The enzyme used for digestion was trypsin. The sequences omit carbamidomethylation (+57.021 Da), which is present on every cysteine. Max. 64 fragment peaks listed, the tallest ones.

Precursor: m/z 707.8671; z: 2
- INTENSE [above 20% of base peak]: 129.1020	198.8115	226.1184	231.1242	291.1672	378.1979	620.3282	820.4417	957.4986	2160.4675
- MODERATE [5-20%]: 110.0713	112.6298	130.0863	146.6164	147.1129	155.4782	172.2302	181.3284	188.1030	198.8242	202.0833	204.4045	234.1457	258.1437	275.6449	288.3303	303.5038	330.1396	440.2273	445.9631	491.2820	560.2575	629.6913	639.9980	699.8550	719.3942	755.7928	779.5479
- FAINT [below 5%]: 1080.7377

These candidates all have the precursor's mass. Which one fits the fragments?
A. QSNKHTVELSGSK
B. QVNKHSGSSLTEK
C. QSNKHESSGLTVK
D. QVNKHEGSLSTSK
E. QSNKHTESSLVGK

A, QSNKHTVELSGSK. Matched b and y ions by option: 10 for A, 1 for B, 4 for C, 2 for D and 5 for E.

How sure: 99%
Annotated peaks: Imm-H = 110.0713, y1-H2O+ = 129.1020, y1-NH3+ = 130.0863, y1+ = 147.1129, a2+ = 188.1030, int(SN) = 202.0833, y2+ = 234.1457, int(LSG) = 258.1437, y3+ = 291.1672, b3+ = 330.1396, y4+ = 378.1979, b4-H2O+ = 440.2273, y5+ = 491.2820, y6+ = 620.3282, y7+ = 719.3942, y8+ = 820.4417, y9+ = 957.4986